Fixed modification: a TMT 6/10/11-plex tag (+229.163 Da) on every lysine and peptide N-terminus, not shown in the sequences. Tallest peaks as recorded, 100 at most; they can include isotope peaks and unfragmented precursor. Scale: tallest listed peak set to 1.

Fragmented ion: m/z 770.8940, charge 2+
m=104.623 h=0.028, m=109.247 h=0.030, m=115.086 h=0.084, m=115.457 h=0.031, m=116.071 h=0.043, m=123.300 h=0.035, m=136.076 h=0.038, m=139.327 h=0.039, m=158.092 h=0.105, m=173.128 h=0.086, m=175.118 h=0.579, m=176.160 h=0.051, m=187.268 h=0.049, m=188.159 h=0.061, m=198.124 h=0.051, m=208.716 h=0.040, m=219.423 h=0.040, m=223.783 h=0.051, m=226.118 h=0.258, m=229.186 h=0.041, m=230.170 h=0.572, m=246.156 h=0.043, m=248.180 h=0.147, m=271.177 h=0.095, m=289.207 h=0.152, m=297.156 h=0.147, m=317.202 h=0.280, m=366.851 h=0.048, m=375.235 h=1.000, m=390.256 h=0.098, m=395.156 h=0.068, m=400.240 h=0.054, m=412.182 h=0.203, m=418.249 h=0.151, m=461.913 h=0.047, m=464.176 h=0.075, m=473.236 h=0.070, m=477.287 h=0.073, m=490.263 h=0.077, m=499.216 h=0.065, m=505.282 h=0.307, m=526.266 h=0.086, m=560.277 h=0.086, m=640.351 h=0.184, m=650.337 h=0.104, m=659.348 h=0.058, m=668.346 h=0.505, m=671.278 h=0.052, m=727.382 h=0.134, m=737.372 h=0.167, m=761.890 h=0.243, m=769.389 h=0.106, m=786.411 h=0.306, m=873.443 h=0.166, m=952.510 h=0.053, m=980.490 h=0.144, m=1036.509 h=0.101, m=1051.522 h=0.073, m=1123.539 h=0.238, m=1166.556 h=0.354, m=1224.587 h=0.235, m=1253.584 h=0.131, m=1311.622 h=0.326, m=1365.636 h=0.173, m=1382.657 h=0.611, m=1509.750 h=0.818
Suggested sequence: STSYSPQADSLR
Estimated confidence: near certain
Mods: only the fixed ones; Molecular formula: C62[13C]4H106N17[15N]O24; Error: +0.2 ppm; Cleavages seen: 10 of 11; Cleavage: one end was not made by the enzyme; Stretches of unproven order: P6-Q7
Marked peaks: {"375.235": "y3", "175.118": "y1", "230.170": "intact tag", "668.346": "b4", "1166.556": "b9", "505.282": "b3", "786.411": "y7", "317.202": "b1", "226.118": "internal-PQ", "761.890": "p-H2O^2", "1123.539": "y10", "1224.587": "y11", "412.182": "internal-PQAD", "640.351": "a4", "737.372": "b5-H2O", "873.443": "y8", "289.207": "a1", "418.249": "b2", "297.156": "internal-PQA", "980.490": "b7", "1253.584": "b10", "158.092": "y1-NH3", "650.337": "b4-H2O", "1036.509": "y9", "390.256": "a2", "271.177": "y2-NH3", "490.263": "y4", "477.287": "a3", "1051.522": "b8", "473.236": "y4-NH3", "499.216": "internal-PQADS", "400.240": "b2-H2O", "198.124": "internal-PQ-CO", "136.076": "imm Y"}

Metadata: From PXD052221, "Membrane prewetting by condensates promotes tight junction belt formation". The sample was taken from Canis lupus familiaris. Recorded for this sample: strain: MDCK-II. The digestion used trypsin. The instrument was Orbitrap Fusion Lumos.